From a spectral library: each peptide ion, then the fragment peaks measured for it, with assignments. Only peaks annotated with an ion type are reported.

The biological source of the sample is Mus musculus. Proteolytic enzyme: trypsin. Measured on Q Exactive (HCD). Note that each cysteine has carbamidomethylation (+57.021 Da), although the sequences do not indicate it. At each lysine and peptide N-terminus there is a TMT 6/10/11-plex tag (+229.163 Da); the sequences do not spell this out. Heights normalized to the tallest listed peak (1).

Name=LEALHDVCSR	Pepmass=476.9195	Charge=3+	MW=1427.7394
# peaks
102.055/0.024 [immonium E]
110.071/1.000 [immonium H]
112.087/0.023 [immonium R-NH3]
133.043/0.051 [immonium C(cam)]
158.092/0.026 [y1-NH3]
175.119/0.068 [y1]
230.170/0.107 [intact tag]
245.124/0.026 [y2-NH3]
248.069/0.016 [int CS]
253.092/0.080 [int HD]
260.106/0.015 [int VC]
262.150/0.026 [y2]
315.259/0.027 [a1]
343.253/0.061 [b1]
352.161/0.013 [int HDV]
375.132/0.012 [int DVC]
387.170/0.084 [y6^2+]
397.241/0.032 [b5^2+]
405.154/0.050 [y3-NH3]
422.180/0.063 [y3]
444.301/0.034 [a2]
454.754/0.071 [b6^2+]
472.296/0.292 [b2]
504.223/0.011 [y4-NH3]
515.338/0.080 [a3]
521.249/0.187 [y4]
543.333/0.386 [b3]
618.265/0.014 [y5-H2O]
619.248/0.015 [y5-NH3]
628.422/0.075 [a4]
636.275/0.265 [y5]
656.416/0.225 [b4]
773.334/0.064 [y6]
886.417/0.012 [y7]
Assignment confidence: 0.99

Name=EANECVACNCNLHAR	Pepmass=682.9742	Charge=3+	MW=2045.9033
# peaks
102.055/0.267 [immonium E]
110.072/0.765 [immonium H]
133.043/1.000 [immonium C(cam)]
175.119/0.429 [y1]
209.103/0.105 [int HA]
230.171/0.243 [intact tag]
246.156/0.345 [y2]
275.081/0.146 [int CN]
359.212/0.131 [b1]
366.188/0.110 [y3-NH3]
383.215/0.275 [y3]
412.238/0.087 [b2-H2O]
430.250/0.258 [b2]
496.299/0.136 [y4]
544.293/0.625 [b3]
610.342/0.146 [y5]
645.340/0.192 [a4]
673.336/0.824 [b4]
770.374/0.144 [y6]
805.371/0.252 [a5]
833.367/0.735 [b5]
867.394/0.070 [y7-NH3]
884.417/0.372 [y7]
904.439/0.091 [a6]
932.435/0.218 [b6]
1003.471/0.150 [b7]
1027.423/0.146 [y8-NH3]
1044.446/0.478 [y8]
1098.451/0.104 [y9-NH3]
1115.483/0.524 [y9]
1214.550/0.070 [y10]
Assignment confidence: 0.99